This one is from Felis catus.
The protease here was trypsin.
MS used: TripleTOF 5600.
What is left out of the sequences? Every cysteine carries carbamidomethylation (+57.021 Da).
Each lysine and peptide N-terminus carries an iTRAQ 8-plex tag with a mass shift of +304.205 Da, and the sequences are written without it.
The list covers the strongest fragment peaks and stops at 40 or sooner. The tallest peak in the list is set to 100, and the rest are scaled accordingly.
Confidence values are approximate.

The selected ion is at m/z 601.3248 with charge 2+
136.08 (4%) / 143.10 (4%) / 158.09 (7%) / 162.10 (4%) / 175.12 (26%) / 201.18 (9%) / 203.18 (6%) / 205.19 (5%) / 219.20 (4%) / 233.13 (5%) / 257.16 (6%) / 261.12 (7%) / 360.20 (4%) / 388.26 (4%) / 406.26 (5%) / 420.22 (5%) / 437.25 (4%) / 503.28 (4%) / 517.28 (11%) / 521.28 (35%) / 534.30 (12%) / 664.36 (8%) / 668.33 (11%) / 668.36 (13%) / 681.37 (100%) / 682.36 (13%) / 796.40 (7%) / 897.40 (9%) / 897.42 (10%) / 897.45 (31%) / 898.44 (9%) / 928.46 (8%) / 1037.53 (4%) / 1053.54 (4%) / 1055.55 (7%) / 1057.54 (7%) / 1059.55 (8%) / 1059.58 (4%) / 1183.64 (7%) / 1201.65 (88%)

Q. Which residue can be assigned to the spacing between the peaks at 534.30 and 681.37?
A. A gap of 147.07 fits phenylalanine (F), residue mass 147.07.

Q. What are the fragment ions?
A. 175.12 [y1 +R] | 437.25 [y3 +YV] | 534.30 [y4 +P] | 681.37 [y5 +F] | 796.40 [y6 +D] | 406.26 [b1 +T] | 521.28 [b2 +D] | 668.36 [b3 +F] | 928.46 [b5 +PY] | 158.09 [y1-NH3] | 257.16 [y2-NH3] | 420.22 [y3-NH3] | 517.28 [y4-NH3] | 664.36 [y5-NH3] | 503.28 [b2-H2O] | 1201.65 [precursor] | 233.13 [internal PY-CO] | 261.12 [internal PY] | 136.08 [imm. Y]

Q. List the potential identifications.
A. {"TDFPYVR": "99%"}

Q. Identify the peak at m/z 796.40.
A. The ion observed at m/z 796.40 is y6. It represents the last 6 residues (DFPYVR), charge 1+.

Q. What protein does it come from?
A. Collagen type VI alpha 3 chain (COL6A3, A0ABI7X184), residues 447 to 453.

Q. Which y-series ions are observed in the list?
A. y1, y3, y4, y5 and y6.